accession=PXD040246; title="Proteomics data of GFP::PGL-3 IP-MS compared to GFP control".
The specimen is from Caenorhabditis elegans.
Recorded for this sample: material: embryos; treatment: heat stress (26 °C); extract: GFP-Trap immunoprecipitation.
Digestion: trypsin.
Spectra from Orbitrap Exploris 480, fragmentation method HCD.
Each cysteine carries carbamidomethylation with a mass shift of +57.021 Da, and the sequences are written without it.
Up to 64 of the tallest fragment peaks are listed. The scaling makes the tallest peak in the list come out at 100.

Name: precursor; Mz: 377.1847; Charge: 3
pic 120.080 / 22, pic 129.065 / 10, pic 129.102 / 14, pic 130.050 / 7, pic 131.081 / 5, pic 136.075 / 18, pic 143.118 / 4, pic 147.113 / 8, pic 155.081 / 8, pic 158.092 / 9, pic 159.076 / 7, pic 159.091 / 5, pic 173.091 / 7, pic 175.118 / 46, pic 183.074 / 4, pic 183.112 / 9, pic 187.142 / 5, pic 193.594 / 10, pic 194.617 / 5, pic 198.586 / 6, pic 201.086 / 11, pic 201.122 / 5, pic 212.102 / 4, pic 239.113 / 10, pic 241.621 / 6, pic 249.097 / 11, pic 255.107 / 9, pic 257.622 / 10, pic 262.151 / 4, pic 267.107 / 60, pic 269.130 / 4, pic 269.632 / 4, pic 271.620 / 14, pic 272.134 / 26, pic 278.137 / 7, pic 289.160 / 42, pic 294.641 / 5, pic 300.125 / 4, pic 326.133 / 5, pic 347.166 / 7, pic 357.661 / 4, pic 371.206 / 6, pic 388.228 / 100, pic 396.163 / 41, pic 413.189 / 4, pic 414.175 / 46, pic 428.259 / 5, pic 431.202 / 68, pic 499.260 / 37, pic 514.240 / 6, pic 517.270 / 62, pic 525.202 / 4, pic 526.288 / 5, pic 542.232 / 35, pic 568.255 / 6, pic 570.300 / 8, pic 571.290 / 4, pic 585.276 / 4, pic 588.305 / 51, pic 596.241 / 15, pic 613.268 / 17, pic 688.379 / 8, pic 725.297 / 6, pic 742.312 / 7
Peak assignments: [(175.118, "y1"), (289.160, "y2"), (388.228, "y3"), (194.617, "y3 2+"), (517.270, "y4"), (588.305, "y5"), (267.107, "b2"), (414.175, "b3"), (542.232, "b4"), (271.620, "b4 2+"), (613.268, "b5"), (742.312, "b6"), (158.092, "y1-NH3"), (272.134, "y2-NH3"), (499.260, "y4-H2O"), (570.300, "y5-H2O"), (249.097, "b2-H2O"), (396.163, "b3-H2O"), (198.586, "b3-H2O 2+"), (525.202, "b4-NH3"), (596.241, "b5-NH3"), (239.113, "a2"), (514.240, "a4"), (585.276, "a5"), (173.091, "int AE-CO"), (183.074, "int AE-H2O"), (201.086, "int AE"), (347.166, "int FQA"), (120.080, "immonium F")]
Top hit: HEFQAEVNR
Chance of being right: 99%
PTMs: none
Share of listed intensity explained: 71%
Bond coverage: 7 of 8
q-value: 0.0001
Protein's organism: Caenorhabditis elegans
Observed mass: 1128.532 Da
Residues the ladder does not order: H1-E2